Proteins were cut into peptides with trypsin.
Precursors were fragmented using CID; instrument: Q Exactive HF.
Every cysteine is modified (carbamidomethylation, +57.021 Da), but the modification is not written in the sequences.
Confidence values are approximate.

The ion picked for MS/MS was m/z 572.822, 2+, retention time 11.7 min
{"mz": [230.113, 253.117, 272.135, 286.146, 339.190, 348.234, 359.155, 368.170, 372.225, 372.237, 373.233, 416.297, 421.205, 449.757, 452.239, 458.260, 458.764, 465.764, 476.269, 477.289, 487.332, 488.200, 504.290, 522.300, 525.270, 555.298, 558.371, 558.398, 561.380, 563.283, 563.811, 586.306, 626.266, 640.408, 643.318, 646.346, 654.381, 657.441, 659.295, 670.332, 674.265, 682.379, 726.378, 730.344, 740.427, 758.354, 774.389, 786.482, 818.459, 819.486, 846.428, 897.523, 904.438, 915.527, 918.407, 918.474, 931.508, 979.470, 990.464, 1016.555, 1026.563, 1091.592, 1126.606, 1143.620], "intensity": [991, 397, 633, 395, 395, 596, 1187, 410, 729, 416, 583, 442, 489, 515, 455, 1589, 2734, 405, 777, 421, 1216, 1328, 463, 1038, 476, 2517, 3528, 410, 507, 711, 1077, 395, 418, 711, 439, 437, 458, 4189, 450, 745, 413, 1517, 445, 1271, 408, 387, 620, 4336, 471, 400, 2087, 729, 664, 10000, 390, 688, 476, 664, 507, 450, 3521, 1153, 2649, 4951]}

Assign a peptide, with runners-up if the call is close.
TQEEVAALKR 0.99

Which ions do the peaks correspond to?
| m/z | ion |
|---|---|
| 230.113 | b2 |
| 359.155 | b3 |
| 416.297 | y3 |
| 449.757 | y8-NH3^2+ |
| 458.260 | y8^2+ |
| 487.332 | y4 |
| 488.200 | b4 |
| 522.300 | y9^2+ |
| 558.371 | y5 |
| 563.811 | prec-H2O^2+ |
| 640.408 | y6-NH3 |
| 657.441 | y6 |
| 786.482 | y7 |
| 897.523 | y8-H2O |
| 915.527 | y8 |
| 1026.563 | y9-NH3 |

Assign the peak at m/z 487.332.
m/z 487.332: y4, the last 4 residues (ALKR), charge 1+.

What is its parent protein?
ELKS/Rab6-interacting/CAST family member 1 (Erc1, Q99MI1), residues 958 to 967.